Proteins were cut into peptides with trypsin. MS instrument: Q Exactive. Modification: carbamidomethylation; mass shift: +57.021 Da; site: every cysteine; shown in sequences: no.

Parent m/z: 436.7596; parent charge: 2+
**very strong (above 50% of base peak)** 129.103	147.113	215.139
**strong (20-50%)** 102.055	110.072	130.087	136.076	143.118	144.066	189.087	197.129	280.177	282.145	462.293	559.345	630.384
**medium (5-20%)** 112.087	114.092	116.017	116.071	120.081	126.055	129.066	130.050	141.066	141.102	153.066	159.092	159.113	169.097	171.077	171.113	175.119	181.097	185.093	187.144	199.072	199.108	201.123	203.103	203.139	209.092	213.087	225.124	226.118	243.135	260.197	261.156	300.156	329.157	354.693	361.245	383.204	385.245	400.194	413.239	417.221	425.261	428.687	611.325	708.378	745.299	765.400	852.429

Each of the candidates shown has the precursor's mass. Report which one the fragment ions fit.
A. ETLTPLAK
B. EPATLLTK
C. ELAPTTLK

C, peptide ELAPTTLK. b and y ions matched to peaks: 1 for A, 2 for B and 8 for C.

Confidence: 0.99
Ions assigned: y1-18 129.103; a2 215.139; y1 147.113; y5^2 280.177; y5 559.345; y1-17 130.087; a1 102.055; int. PTT-18 282.145; y6 630.384; y4 462.293; y3 361.245; int. PTT 300.156; b2-18 225.124; y2 260.197; b2 243.135; int. PTTL 413.239